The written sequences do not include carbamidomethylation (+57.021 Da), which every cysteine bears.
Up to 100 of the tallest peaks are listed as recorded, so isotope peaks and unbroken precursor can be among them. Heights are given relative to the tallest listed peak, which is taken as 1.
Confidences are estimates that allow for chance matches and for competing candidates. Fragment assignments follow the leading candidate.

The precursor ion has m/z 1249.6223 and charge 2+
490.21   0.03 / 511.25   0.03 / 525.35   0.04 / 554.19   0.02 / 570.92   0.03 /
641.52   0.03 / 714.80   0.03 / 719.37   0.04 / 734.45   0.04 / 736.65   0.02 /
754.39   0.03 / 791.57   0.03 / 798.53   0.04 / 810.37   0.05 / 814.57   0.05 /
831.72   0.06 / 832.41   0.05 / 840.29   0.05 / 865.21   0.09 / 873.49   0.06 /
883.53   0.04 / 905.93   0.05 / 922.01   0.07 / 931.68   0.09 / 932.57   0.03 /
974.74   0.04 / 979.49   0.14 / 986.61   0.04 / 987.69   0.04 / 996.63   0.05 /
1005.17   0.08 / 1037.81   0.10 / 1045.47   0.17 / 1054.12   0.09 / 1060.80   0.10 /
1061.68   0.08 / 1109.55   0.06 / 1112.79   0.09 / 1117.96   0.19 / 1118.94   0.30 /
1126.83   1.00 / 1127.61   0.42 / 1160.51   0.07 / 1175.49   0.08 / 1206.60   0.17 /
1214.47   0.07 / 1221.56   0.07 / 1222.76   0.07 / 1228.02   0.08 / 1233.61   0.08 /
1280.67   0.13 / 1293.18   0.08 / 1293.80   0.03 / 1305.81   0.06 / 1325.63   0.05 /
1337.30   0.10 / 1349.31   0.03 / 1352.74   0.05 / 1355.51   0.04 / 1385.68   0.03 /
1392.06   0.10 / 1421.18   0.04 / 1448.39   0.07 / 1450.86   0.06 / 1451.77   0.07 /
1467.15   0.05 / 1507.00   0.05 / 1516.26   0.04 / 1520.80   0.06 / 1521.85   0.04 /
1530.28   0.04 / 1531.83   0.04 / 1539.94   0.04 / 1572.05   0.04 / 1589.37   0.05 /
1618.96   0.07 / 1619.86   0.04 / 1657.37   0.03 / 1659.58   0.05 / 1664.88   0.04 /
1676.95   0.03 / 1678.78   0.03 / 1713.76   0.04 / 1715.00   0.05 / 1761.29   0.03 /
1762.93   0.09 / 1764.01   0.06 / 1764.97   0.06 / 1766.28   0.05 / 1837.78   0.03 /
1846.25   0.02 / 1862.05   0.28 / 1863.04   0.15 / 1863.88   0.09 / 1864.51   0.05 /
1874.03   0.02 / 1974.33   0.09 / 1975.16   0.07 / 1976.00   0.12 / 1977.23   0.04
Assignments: 1126.83 (b19++), 1862.05 (b16+), 1045.47 (y18++ or b18++), 1206.60 (y10+), 1863.04 (b16+ isotope), 979.49 (b8+), 1762.93 (b15+), 1974.33 (y17+), 931.68 (b16++), 1221.56 (b10+), 1222.76 (b10+ isotope), 1764.01 (b15+ isotope), 719.37 (y6-NH3+), 1531.83 (b13-NH3+), 525.35 (b4+)
Proposed peptides:
* FFDDPMLLELAKQDVVLNYPM (98%)
Modified residues: none; Calculated monoisotopic mass: 2497.2273 Da; Error: +1.1 ppm; Cleavages seen: 7 of 20

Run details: Species listed for the study: Homo sapiens and Mus musculus. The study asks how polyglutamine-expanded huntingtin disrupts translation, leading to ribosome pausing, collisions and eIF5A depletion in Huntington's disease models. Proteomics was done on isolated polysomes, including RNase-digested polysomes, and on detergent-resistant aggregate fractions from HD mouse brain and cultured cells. Experimental condition: method: CID, ion trap MS/MS peak list (MaxQuant). Digested with trypsin. Fragment tolerance: 0.5 m/z.